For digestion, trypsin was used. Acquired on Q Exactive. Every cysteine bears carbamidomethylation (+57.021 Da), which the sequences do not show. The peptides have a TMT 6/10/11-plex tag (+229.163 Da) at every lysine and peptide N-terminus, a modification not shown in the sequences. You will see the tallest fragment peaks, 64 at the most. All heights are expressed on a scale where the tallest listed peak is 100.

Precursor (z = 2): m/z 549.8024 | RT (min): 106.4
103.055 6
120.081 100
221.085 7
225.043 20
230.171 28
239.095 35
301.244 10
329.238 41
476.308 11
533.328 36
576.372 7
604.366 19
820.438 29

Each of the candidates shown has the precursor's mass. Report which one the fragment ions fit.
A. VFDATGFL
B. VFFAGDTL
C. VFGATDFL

Option C: VFGATDFL.

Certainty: 99%
Ions assigned:
m/z 120.08: F immonium
m/z 329.24: b1
m/z 533.33: b3
m/z 820.44: b6
m/z 230.17: whole tag
m/z 604.37: b4
m/z 476.31: b2
m/z 301.24: a1
m/z 576.37: a4